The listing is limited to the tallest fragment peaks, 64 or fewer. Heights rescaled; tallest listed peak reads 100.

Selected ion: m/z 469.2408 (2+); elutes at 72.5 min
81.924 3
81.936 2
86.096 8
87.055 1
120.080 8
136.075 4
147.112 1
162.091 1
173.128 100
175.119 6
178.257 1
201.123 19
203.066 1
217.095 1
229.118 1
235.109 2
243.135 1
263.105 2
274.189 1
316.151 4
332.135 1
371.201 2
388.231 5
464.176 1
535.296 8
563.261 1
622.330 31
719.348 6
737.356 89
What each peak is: {"175.119": "y1+", "274.189": "y2+", "388.231": "y3+", "535.296": "y4+", "622.330": "y5+", "737.356": "y6+", "201.123": "b2+", "316.151": "b3+", "371.201": "y3-NH3+", "719.348": "y6-H2O+", "173.128": "a2+", "203.066": "internal DS", "217.095": "internal SF-H2O", "229.118": "internal LD", "235.109": "internal SF", "464.176": "internal DSFN", "86.096": "immonium L/I", "87.055": "immonium N", "120.080": "immonium F"}
Peptide call: SLDSFNVR
Certainty: confident, 99%
Monoisotopic mass: 936.4665 Da | Precursor mass error: +0.6 ppm | Backbone bonds with an ion: 6 of 7 | Measured neutral mass: 936.467 Da

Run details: The sample: organism: Saccharomyces cerevisiae. The digesting enzyme was trypsin. Fragmentation mode: HCD.